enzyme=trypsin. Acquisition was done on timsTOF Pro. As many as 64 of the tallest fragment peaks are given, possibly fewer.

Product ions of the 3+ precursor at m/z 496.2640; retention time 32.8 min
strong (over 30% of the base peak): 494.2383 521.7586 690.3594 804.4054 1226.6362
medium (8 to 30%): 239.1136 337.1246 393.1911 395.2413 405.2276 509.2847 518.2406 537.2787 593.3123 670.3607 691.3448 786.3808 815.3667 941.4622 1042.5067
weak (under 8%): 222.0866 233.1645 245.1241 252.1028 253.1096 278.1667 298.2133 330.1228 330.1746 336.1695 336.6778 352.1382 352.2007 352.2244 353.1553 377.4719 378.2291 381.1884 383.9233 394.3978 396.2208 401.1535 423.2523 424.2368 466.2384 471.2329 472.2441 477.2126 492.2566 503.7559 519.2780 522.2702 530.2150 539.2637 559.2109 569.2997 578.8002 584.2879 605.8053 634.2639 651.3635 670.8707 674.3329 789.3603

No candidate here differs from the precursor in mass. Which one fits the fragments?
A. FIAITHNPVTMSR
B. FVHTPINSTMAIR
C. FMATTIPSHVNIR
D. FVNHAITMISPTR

Select A (FIAITHNPVTMSR). Matched b and y fragment ions: 11 for A, 1 for B, 1 for C and 1 for D.

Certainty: high, 99%
Fragment annotation: 393.1911 is y3+ | 494.2383 is y4+ | 593.3123 is y5+ | 690.3594 is y6+ | 804.4054 is y7+ | 941.4622 is y8+ | 471.2329 is y8++ | 1042.5067 is y9+ | 521.7586 is y9++ | 1226.6362 is y11+ | 670.3607 is y12++ | 245.1241 is y2-NH3+ | 477.2126 is y4-NH3+ | 336.6778 is y6-H2O++ | 569.2997 is y10-H2O++ | 233.1645 is a2+ | 239.1136 is int TH | 298.2133 is int IAI | 352.2007 is int ITH | 353.1553 is int THN | 466.2384 is int ITHN